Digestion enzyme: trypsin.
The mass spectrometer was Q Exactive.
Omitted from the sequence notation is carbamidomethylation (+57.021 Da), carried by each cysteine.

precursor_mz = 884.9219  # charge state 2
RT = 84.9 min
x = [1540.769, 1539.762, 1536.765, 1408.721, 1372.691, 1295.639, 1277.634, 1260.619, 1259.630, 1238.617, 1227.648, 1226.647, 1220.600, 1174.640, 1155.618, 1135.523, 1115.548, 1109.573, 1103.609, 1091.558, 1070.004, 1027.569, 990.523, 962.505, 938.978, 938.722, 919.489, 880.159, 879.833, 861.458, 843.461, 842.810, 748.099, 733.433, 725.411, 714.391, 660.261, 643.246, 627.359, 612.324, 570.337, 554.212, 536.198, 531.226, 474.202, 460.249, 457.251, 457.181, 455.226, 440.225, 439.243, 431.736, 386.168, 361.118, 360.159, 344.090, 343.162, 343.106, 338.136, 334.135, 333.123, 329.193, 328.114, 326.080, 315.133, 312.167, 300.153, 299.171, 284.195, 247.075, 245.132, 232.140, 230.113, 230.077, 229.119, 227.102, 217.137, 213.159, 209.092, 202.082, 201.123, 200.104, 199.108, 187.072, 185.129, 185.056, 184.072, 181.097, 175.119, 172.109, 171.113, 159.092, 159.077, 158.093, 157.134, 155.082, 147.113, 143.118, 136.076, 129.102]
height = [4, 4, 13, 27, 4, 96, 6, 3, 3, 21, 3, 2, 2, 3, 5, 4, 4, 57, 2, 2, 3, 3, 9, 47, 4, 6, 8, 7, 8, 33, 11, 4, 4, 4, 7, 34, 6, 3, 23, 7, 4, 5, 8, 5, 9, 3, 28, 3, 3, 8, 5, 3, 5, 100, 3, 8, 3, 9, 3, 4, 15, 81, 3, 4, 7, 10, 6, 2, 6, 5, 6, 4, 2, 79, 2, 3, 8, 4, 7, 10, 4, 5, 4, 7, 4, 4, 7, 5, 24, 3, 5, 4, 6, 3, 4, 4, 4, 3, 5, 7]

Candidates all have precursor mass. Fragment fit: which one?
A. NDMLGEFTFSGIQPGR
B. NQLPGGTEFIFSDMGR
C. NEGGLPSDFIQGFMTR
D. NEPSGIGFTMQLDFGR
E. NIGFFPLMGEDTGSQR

NDMLGEFTFSGIQPGR, labeled A.

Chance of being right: 99%
Identified fragments: b3 at 361.12; y12 at 1295.64; y3 at 329.19; b2 at 230.08; y10 at 1109.57; y9 at 962.51; y7 at 714.39; y8 at 861.46; y4 at 457.25; y13 at 1408.72; y1 at 175.12; y6 at 627.36; y11 at 1238.62; a3 at 333.12; y3-NH3 at 312.17; a2 at 202.08; b3-H2O at 343.11; b4 at 474.20; y4-NH3 at 440.23; internal ML-CO at 217.14; b3-NH3 at 344.09; internal GE at 187.07; internal ML at 245.13; internal GE-CO at 159.08; y12-H2O at 1277.63; b6 at 660.26; internal LGE at 300.15; y4-H2O at 439.24; internal DM at 247.08; internal LG at 171.11; b5 at 531.23; y2 at 232.14; y14 13C at 1540.77; internal PG at 155.08; y14 at 1539.76; y5 at 570.34; internal DML at 360.16; y1-NH3 at 158.09; b6-NH3 at 643.25; internal LG-CO at 143.12; internal GIQ at 299.17; y10-H2O at 1091.56; y11-H2O at 1220.60